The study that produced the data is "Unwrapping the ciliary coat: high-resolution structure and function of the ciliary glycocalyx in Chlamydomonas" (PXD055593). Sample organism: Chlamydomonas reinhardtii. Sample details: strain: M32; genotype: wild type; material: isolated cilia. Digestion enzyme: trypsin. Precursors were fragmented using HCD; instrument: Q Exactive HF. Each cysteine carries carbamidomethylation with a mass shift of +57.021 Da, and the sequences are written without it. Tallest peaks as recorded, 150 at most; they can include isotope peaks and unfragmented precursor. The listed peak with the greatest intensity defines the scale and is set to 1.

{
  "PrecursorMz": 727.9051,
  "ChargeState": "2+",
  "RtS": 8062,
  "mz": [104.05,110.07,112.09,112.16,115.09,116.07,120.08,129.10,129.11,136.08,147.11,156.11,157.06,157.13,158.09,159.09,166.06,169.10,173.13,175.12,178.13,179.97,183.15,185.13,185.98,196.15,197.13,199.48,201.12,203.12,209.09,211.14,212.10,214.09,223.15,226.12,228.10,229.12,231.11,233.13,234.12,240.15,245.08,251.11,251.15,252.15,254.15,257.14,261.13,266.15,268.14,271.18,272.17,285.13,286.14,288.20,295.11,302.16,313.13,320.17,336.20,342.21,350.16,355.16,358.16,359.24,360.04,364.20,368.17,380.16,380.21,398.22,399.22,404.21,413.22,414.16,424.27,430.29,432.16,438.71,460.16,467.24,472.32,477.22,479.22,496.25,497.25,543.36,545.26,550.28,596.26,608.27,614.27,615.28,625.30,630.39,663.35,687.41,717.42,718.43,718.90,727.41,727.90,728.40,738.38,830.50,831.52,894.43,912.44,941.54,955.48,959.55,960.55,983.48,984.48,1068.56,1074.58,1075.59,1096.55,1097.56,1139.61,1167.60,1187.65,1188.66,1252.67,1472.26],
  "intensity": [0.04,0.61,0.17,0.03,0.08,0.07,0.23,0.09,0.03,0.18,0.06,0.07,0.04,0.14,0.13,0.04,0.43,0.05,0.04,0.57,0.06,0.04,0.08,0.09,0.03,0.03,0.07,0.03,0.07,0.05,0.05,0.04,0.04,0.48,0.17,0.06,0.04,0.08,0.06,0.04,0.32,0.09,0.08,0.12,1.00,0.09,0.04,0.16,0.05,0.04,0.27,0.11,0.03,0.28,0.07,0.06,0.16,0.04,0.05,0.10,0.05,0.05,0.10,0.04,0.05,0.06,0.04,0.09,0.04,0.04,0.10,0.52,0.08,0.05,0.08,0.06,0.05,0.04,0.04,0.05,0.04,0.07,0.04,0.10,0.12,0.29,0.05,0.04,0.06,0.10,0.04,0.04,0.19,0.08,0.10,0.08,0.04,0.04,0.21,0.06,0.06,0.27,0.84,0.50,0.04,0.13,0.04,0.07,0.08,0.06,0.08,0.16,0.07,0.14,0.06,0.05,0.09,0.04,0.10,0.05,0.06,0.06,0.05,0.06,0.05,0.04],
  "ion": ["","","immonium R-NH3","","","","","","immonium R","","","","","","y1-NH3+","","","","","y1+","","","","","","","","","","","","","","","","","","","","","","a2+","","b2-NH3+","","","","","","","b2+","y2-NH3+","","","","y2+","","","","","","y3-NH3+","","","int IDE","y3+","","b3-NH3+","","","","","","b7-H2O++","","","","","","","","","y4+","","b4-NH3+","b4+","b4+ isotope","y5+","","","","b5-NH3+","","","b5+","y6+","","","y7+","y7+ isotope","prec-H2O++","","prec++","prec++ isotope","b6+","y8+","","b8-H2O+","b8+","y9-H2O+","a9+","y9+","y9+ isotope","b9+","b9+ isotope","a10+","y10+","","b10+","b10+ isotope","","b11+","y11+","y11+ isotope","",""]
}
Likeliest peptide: [Gln->pyro-Glu]-QRIDELSSALALR
Estimated confidence: confident, 99%
Formula: C62H107N19O21
Calculated monoisotopic mass: 1453.7889 Da
Precursor error: +4.6 ppm
Matched intensity: 39%
Cleavages seen: 11 of 12
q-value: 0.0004